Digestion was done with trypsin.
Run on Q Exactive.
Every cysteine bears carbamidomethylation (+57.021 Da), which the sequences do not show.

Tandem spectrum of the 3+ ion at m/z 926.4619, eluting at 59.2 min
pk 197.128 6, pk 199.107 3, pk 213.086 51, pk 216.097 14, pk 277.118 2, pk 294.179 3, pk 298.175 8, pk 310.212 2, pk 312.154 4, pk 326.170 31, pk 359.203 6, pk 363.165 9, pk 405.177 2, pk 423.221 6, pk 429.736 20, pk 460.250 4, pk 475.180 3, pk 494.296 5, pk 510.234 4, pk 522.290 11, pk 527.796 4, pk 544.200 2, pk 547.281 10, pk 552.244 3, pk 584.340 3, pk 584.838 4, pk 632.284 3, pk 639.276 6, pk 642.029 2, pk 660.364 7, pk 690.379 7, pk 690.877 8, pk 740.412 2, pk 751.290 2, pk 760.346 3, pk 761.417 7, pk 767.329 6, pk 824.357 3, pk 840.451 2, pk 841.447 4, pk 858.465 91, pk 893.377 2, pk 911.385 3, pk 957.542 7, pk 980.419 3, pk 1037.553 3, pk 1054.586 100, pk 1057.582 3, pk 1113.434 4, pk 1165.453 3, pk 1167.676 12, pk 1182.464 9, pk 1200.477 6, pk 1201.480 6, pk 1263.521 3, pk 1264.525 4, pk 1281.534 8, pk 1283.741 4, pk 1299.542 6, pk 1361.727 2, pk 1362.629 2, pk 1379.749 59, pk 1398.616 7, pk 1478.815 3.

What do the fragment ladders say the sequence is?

The neutral mass is 2776.364 Da for the 3+ precursor at m/z 926.4619.

With water plus a proton (19.018) as the starting point, the y ladder from the C-terminus reads:
y(n) 359.203: +340.185 = a stretch that the mass alone does not identify
y(n) 460.250: +101.047 = T
y(n) 547.281: +87.031 = S
y(n) 660.364: +113.083 = L/I
y(n) 761.417: +101.053 = T
y(n) 858.465: +97.048 = P
y(n) 957.542: +99.077 = V
y(n) 1054.586: +97.044 = P
y(n) 1167.676: +113.090 = L/I
y(n) 1379.749: +212.073 = possibly D + P (order not shown)
y(n) 1478.815: +99.066 = V
Delta mass, final y ion to intact peptide (MH+): 1298.56 = a stretch that the mass alone does not identify

We read the b series from the N-terminus, starting from a proton (1.007):
b2 216.097: +215.090 = possibly N + T, or Q + S (order not shown)
b3 363.165: +147.068 = F
b4 510.234: +147.069 = F
b5 639.276: +129.042 = E
b6 767.329: +128.053 = Q
b7 824.357: +57.028 = G
b8 911.385: +87.028 = S
b(n) 1200.477: +289.092 = possibly C(+57.02) + E (order not shown)
b(n) 1299.542: +99.065 = V
b(n) 1398.616: +99.074 = V

Together the steps give (215.090 Da)FFEQGS(289.092 Da)VV(212.073 Da)LPVPTLST(340.185 Da), with each open stretch written as its mass. I and L are not distinguished.

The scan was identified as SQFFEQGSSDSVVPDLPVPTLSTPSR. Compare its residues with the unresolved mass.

- SQ: calculated 215.091, observed 215.090
- SDS: calculated 289.091, observed 289.092
- PD: calculated 212.080, observed 212.073
- PSR: calculated 340.186, observed 340.185
The whole peptide comes to 2776.356 Da, against 2776.364 measured.

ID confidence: very strong
Annotation: 1054.586 = y(10); 858.465 = y(8); 1379.749 = y(13); 213.086 = int(PD); 326.170 = int(PDL); 429.736 = y(8)²⁺; 216.097 = b(2); 1167.676 = y(11); 522.290 = int(PDLPV); 547.281 = y(5); 363.165 = b(3); 1182.464 = b(11)-H2O; 690.877 = y(13)²⁺ M+1; 298.175 = int(VPT); 1281.534 = b(12)-H2O; 957.542 = y(9); 660.364 = y(6); 1398.616 = b(13); 690.379 = y(13)²⁺; 761.417 = y(7); 1201.480 = b(11) M+1; 197.128 = int(VP); 767.329 = b(6); 1200.477 = b(11); 423.221 = int(PDLP); 639.276 = b(5); 359.203 = y(3); 1299.542 = b(12); 460.250 = y(4); 510.234 = b(4); 841.447 = y(8)-NH3; 312.154 = int(VPD); 527.796 = y(10)²⁺; 584.838 = y(11)²⁺ M+1; 584.340 = y(11)²⁺; 1478.815 = y(14); 294.179 = int(PVP); 552.244 = int(QFFE); 911.385 = b(8); 824.357 = b(7); 1037.553 = y(10)-NH3; 199.107 = int(PT); 840.451 = y(8)-H2O; 405.177 = int(FEQ); 277.118 = int(FE); 310.212 = int(LPV); 1361.727 = y(13)-H2O; 893.377 = b(8)-H2O